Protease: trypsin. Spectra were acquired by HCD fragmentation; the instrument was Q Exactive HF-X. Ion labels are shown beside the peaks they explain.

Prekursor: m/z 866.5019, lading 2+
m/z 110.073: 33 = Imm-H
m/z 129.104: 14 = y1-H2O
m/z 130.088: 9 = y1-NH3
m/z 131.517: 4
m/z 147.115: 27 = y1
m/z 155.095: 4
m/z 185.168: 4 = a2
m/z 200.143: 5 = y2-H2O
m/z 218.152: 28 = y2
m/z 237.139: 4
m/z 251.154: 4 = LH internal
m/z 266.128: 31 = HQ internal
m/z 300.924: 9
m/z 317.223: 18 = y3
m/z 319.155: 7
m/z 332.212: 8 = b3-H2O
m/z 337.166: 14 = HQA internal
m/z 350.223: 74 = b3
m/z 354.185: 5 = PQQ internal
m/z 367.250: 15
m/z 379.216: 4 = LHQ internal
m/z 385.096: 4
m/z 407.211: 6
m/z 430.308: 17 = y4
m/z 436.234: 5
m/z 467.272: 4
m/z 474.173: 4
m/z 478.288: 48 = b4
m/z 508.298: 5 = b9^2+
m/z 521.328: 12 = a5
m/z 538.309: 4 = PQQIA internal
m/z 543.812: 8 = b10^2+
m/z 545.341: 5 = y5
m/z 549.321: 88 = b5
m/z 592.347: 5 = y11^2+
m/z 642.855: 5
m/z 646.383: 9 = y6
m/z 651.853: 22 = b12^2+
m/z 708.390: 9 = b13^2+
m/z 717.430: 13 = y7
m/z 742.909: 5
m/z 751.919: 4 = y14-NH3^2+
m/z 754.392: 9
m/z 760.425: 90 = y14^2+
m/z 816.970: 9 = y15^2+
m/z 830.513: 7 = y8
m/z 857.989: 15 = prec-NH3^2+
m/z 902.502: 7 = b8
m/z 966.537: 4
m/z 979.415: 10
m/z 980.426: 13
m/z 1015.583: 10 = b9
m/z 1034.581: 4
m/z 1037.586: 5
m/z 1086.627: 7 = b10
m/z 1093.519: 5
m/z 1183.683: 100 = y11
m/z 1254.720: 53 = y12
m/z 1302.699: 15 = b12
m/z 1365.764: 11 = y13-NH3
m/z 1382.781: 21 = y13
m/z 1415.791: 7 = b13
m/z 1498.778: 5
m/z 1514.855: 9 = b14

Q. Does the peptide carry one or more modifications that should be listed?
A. No modifications to list.

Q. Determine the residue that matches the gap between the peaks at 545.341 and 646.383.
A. The residue matching the gap of 101.042 is threonine (T), residue mass 101.048.

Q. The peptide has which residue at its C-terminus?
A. Lysine, i.e. K.

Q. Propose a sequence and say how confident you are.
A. {"VLHQAPQQIATDIVAK": "near certain, 99%"}

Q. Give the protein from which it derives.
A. Arginine--tRNA ligase (argS, A0A9Q3T0F8, Leuconostoc gasicomitatum), residues 48 to 63.